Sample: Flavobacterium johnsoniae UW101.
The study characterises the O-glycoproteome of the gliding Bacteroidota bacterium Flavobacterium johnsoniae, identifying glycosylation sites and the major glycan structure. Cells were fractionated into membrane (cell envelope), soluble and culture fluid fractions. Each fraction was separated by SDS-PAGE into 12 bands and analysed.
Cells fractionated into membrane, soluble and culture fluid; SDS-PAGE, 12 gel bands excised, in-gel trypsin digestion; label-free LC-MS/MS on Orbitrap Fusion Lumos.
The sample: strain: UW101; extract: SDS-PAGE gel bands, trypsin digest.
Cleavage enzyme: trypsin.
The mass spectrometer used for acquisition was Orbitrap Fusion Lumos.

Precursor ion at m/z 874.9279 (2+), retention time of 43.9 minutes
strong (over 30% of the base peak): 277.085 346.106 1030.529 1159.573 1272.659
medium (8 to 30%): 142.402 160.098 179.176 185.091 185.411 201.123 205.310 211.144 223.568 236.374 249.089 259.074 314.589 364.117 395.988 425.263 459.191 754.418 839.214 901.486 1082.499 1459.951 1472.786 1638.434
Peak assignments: 201.123 int SL; 249.089 a2; 259.074 b2-18; 277.085 b2; 346.106 b3-18; 364.117 b3; 425.263 y3; 459.191 b4-18; 754.418 y6; 901.486 y7; 1030.529 y8; 1159.573 y9; 1272.659 y10; 1472.786 y12
Match: M[Oxidation]ESLIEEFSLEHIR
Confidence: secure, 99%
Other possibilities: none close
Modified residues: oxidation on M1
Calculated mass: 1747.8451 Da
Explained intensity: 71%
Backbone bonds with an ion: 8 of 13
Source protein: ABC transporter related (Fjoh_0285, A5FN91)
Residues: 116-129
Species: Flavobacterium johnsoniae